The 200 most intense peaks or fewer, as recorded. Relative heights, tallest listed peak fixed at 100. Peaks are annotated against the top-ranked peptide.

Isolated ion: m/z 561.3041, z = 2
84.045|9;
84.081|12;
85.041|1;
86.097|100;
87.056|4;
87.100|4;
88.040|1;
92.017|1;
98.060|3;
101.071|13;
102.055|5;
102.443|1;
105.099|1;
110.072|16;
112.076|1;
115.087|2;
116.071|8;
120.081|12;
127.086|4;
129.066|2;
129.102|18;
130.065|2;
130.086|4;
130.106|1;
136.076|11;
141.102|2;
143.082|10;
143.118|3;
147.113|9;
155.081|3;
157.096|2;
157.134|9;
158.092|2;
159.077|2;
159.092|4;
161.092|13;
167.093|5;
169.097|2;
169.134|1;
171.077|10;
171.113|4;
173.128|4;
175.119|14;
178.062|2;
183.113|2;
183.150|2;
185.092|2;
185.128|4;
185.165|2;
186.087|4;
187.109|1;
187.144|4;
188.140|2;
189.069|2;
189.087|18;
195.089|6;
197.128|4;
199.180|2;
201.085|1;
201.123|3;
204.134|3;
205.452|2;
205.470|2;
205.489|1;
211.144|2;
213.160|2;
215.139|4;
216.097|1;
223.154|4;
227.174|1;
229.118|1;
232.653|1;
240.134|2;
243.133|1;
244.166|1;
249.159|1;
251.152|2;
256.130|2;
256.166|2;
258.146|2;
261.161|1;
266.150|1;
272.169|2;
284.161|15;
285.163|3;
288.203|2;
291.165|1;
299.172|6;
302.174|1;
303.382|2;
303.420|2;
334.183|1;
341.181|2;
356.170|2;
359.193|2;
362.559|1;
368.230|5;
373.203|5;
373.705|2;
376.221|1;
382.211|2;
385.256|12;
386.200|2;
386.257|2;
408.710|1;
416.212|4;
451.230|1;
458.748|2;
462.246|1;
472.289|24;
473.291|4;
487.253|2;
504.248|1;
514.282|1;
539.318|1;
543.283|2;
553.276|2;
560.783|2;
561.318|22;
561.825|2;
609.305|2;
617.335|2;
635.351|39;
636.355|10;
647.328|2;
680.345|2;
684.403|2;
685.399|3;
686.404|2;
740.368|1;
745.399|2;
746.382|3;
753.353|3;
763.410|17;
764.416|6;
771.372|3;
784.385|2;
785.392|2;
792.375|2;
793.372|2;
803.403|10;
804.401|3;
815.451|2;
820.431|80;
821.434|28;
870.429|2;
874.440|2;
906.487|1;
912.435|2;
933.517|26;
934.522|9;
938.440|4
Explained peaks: 84.045 imm(Q-NH3) | 86.097 imm(L/I) | 87.100 imm(L/I) 13C | 101.071 imm(Q) | 136.076 imm(Y) | 143.118 int(LG-CO) | 157.096 int(SP-CO) | 158.092 y1-NH3 | 161.092 a2 | 171.077 b2-H2O | 171.113 int(LG) | 175.119 y1 | 183.150 int(PL-CO) | 185.092 int(SP) | 186.087 int(GQ) | 187.144 int(TL-CO) | 189.087 b2 | 197.128 int(TL-H2O) | 211.144 int(PL) | 215.139 int(TL) | 284.161 b3-H2O | 285.163 b3-H2O 13C | 288.203 y2 | 299.172 int(LGQ) | 302.174 b3 | 341.181 b4-H2O | 359.193 b4 | 368.230 y3-NH3 | 373.203 y6-H2O(2+) | 373.705 y6-H2O(2+) 13C | 382.211 y6(2+) | 385.256 y3 | 386.257 y3 13C | 458.748 y8-NH3(2+) | 472.289 y4 | 473.291 y4 13C | 487.253 b5 | 617.335 y5-H2O | 635.351 y5 | 636.355 y5 13C | 745.399 y6-H2O | 746.382 y6-NH3 | 763.410 y6 | 764.416 y6 13C | 803.403 y7-NH3 | 804.401 y7-NH3 13C | 820.431 y7 | 821.434 y7 13C | 933.517 y8 | 934.522 y8 13C
Peptide candidates:
  STLGQYSPLR (0.99)
Elemental formula: C49H80N14O16; Theoretical neutral mass: 1120.5877 Da; Explained intensity: 64%; Observed mass: 1120.594 Da; Order not shown by the fragments: S1-T2

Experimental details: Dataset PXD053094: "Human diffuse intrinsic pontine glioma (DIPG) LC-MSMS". Sampled organism(s): Homo sapiens. Conditions of this sample: material: anti-Flag immunoprecipitate from whole-cell lysate; extract: Flag affinity pull-down, SDS-PAGE gel bands. The proteins were cleaved with trypsin. How were the spectra acquired? On Q Exactive HF, using HCD.